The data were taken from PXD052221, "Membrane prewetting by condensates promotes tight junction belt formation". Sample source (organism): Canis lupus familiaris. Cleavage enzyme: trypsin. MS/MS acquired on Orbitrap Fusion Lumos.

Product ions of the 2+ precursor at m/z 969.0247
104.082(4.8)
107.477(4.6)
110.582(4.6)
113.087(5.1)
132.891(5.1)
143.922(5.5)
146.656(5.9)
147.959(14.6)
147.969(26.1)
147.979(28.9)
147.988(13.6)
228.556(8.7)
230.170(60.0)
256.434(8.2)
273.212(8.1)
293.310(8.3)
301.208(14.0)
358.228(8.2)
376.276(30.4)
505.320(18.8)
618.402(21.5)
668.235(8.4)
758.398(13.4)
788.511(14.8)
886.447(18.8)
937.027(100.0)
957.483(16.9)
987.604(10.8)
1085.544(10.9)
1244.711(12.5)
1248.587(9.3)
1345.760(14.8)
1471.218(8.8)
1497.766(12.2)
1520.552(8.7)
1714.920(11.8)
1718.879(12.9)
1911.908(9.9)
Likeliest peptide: (tmt)-AGM(ox)STEQAQGLLEK(tmt) [99%]
Elemental formula: C76[13C]8H143N19[15N]2O28S | Mass error: +0.4 ppm | Explained intensity: 60% | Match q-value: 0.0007
Peak labels:
937.027 → parent-CH4SO++
230.170 → cleaved tag
376.276 → y1
618.402 → y3
505.320 → y2
886.447 → b7-CH4SO
957.483 → b8-CH4SO
788.511 → y5
1345.760 → y10
301.208 → b1
1244.711 → y9
1085.544 → b9-CH4SO
987.604 → y7
358.228 → b2
273.212 → a1